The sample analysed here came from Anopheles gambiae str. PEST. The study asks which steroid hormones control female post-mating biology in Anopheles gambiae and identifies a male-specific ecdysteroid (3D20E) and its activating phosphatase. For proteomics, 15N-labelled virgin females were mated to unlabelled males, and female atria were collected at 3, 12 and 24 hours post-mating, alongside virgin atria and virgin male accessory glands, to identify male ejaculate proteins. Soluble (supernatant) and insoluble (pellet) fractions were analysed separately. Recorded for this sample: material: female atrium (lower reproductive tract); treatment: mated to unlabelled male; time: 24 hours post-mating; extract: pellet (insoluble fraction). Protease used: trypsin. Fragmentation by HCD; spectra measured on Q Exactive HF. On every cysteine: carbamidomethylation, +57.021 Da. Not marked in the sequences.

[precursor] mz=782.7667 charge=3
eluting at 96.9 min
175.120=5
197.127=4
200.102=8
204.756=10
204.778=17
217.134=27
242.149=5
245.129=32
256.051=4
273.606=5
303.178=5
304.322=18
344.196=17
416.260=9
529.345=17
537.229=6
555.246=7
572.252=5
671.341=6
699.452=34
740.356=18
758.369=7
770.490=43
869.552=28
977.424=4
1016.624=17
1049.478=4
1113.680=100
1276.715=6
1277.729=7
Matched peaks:
| m/z | ion |
|---|---|
| 175.120 | y1 +R |
| 303.178 | y2 +Q |
| 416.260 | y3 +L |
| 529.345 | y4 +L |
| 699.452 | y6 +GI |
| 770.490 | y7 +A |
| 869.552 | y8 +V |
| 1016.624 | y9 +F |
| 1113.680 | y10 +P |
| 242.149 | b2 +QI |
| 671.341 | b7 |
| 758.369 | b8 +S |
| 555.246 | b6-NH3 |
| 740.356 | b8-H2O |
| 200.102 | internal-AQ |
| 217.134 | internal-PF-CO |
| 245.129 | internal-PF |
| 344.196 | internal-PFV |
Candidate: QIGGTDVSIAQYPFVAGILLQR [0.99]
Modifications: none
Chemical formula: C107H172N28O31
Theoretical neutral mass: 2345.2743 Da
Explained intensity: 81%
Cleavages seen: 12 of 21
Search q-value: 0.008
Protein: AGAP005791-PA (1276457, Q7Q6K6)
Position in protein: 20-41
Protein's organism: Anopheles gambiae
Peptide ends: one end was not made by the enzyme